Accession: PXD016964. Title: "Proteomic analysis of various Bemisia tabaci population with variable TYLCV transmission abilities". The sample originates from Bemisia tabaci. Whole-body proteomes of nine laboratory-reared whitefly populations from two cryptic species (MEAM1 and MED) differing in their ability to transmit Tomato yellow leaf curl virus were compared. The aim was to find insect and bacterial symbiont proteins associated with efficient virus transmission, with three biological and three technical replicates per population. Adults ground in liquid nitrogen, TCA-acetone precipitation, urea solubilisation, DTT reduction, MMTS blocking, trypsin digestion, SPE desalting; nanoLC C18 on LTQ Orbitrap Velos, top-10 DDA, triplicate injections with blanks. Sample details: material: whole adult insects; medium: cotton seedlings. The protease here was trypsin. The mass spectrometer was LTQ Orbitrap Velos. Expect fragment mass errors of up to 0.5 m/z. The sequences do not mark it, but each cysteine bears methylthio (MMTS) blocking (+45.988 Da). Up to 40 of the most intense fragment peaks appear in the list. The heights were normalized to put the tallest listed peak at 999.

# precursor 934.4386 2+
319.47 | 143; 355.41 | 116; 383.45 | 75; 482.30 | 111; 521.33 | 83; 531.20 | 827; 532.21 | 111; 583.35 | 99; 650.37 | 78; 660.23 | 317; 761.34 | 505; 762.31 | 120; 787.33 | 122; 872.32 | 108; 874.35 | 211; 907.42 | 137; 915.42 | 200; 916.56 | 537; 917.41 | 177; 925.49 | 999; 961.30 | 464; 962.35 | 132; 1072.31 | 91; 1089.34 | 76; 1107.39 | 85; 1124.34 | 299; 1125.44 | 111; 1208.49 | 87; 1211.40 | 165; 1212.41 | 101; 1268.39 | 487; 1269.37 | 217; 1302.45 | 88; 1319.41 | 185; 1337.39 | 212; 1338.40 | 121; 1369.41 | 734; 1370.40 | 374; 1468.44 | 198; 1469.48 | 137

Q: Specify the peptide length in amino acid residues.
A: 18 residues long.

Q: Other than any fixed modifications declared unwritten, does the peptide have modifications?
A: No reportable modification.

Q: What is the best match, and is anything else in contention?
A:
1. QGDVVTGSYSLTEPDGSR 99%

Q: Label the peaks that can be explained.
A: 531.20 y5+, 660.23 y6+, 761.34 y7+, 874.35 y8+, 961.30 y9+, 1124.34 y10+, 1211.40 y11+, 1268.39 y12+, 1369.41 y13+, 1468.44 y14+, 907.42 b9+, 1107.39 b11+, 1208.49 b12+, 1337.39 b13+, 1089.34 b11-H2O+, 1319.41 b13-H2O+, 925.49 prec-H2O++, 532.21 y5+ isotope, 762.31 y7+ isotope, 962.35 y9+ isotope, 1125.44 y10+ isotope, 1212.41 y11+ isotope, 1269.37 y12+ isotope, 1338.40 b13+ isotope, 1370.40 y13+ isotope, 1469.48 y14+ isotope

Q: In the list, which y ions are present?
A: y5, y6, y7, y8, y9, y10, y11, y12, y13 and y14.

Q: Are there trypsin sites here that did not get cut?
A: It has none.